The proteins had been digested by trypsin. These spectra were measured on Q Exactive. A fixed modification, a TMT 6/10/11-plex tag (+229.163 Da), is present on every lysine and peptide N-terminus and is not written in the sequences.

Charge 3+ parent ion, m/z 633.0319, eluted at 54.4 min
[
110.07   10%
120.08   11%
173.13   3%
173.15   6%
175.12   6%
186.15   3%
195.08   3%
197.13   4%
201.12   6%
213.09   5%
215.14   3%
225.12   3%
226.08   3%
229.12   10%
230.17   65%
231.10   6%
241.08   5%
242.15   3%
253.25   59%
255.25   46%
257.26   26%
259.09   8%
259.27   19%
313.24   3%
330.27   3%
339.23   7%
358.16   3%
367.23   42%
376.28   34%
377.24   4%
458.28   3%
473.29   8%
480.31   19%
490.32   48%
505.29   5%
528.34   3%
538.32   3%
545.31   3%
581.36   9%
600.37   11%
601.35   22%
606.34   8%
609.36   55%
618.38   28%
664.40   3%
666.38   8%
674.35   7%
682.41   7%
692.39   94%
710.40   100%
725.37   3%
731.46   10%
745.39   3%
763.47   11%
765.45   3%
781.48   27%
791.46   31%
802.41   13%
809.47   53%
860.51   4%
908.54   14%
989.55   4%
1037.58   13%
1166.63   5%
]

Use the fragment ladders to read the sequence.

The neutral mass of the precursor (m/z 633.0319, 3+) is 1896.074 Da.

y ladder as read from the C-terminus, with water plus a proton (19.018) as the base:
y1 376.28: +357.26 = K(+229.16)
y2 490.32: +114.04 = N
y3 618.38: +128.06 = Q
y4 731.46: +113.08 = L/I
y5 860.51: +129.05 = E
y6 989.55: +129.04 = E
Subtract the last y ion from the whole peptide (MH+): 907.53 = an unassigned stretch

Stepping through the b ions from the N-terminus, beginning from a proton (1.007):
b1 367.23: +366.22 = H with the terminal +229.16
b2 480.31: +113.08 = L/I
b3 609.36: +129.05 = E
b4 710.40: +101.04 = T
b5 809.47: +99.07 = V
b6 908.54: +99.07 = V
b7 1037.58: +129.04 = E
b8 1166.63: +129.05 = E

Result: HLETVVEELQNK, 1896.072 Da (calculated). Caveat: nothing in these steps tells L from I.

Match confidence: 99%
Matched peaks:
  376.28 y1 +K
  490.32 y2 +N
  618.38 y3 +Q
  731.46 y4 +L
  860.51 y5 +E
  989.55 y6 +E
  367.23 b1 +H
  480.31 b2 +L
  609.36 b3 +E
  710.40 b4 +T
  809.47 b5 +V
  908.54 b6 +V
  1037.58 b7 +E
  1166.63 b8 +E
  473.29 y2-NH3
  600.37 y3-H2O
  601.35 y3-NH3
  692.39 b4-H2O
  791.46 b5-H2O
  339.23 a1
  581.36 a3
  682.41 a4
  781.48 a5
  173.13 internal-TV-CO
  201.12 internal-TV
  213.09 internal-ET-H2O
  229.12 internal-VE
  231.10 internal-ET
  241.08 internal-EE-H2O
  242.15 internal-LQ
  259.09 internal-EE
  358.16 internal-VEE
  110.07 immonium H
  230.17 whole tag